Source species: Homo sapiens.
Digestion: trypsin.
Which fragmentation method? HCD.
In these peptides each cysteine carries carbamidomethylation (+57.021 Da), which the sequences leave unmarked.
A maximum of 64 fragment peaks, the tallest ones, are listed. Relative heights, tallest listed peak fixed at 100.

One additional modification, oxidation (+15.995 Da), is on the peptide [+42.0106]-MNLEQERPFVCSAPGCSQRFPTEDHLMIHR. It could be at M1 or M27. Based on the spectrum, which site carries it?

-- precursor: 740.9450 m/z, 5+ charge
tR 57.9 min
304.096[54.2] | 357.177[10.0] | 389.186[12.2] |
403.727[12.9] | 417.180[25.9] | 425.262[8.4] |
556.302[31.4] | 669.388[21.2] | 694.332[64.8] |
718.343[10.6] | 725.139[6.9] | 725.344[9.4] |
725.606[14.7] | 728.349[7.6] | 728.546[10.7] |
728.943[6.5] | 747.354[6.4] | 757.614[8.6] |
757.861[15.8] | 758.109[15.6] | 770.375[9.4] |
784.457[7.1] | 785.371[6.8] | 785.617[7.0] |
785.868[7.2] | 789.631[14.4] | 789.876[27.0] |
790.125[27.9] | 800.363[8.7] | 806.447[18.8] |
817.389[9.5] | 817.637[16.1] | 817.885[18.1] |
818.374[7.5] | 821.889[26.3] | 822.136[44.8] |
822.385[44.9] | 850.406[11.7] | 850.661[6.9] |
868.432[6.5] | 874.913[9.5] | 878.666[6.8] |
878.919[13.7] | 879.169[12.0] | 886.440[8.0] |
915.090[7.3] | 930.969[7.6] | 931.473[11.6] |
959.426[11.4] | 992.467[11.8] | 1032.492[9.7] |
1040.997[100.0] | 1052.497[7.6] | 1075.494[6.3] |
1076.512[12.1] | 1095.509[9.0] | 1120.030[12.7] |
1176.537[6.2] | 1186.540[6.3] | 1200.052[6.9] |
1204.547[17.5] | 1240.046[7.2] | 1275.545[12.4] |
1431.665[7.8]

Modified at M1: [+42.0106]-M[+15.9949]NLEQERPFVCSAPGCSQRFPTEDHLMIHR. Looking at b2 at 304.096, y17+++ at 694.332 and y17++ at 1040.997, the match is with M1, not with M27.

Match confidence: near certain
Peak annotations: 304.10 is b2, 357.18 is int NLE, 389.19 is a3, 403.73 is y6++, 417.18 is b3, 425.26 is y3, 556.30 is y4, 669.39 is y5, 694.33 is y17+++, 800.36 is y20+++, 806.45 is y6, 959.43 is b7, 992.47 is y16++, 1041.00 is y17++, 1052.50 is y26+++, 1076.51 is y18++, 1095.51 is y27+++, 1120.03 is y19++, 1200.05 is y20++